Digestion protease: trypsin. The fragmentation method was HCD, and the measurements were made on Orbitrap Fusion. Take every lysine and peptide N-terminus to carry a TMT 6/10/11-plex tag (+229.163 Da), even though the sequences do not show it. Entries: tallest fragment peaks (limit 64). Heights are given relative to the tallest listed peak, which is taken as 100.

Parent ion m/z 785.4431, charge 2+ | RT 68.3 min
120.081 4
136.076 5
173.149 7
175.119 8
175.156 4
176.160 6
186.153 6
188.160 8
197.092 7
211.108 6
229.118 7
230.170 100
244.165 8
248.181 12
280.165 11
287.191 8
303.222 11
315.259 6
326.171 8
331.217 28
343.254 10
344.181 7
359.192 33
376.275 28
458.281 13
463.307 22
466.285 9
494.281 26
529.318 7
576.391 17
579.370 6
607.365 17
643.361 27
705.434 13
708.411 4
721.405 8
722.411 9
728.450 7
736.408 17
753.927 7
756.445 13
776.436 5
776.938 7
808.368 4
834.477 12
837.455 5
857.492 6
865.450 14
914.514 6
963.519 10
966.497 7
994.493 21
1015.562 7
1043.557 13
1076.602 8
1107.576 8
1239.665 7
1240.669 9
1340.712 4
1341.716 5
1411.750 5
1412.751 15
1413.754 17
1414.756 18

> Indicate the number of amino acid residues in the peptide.
A total of 9 residues.

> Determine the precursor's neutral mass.
That works out to 1568.872 Da: (m/z − 1.00728) × 2.

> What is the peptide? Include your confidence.
1. TYLEEELSK, 99%

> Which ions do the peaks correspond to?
{"136.076": "immonium Y", "230.170": "intact tag", "303.222": "a1", "331.217": "b1", "376.275": "y1", "463.307": "y2", "466.285": "a2", "494.281": "b2", "576.391": "y3", "579.370": "a3", "607.365": "b3", "705.434": "y4", "708.411": "a4", "736.408": "b4", "776.436": "prec-H2O^2", "776.938": "prec-H2O^2 13C", "834.477": "y5", "837.455": "a5", "865.450": "b5", "963.519": "y6", "966.497": "a6", "994.493": "b6", "1076.602": "y7", "1107.576": "b7", "1239.665": "y8", "1240.669": "y8 13C"}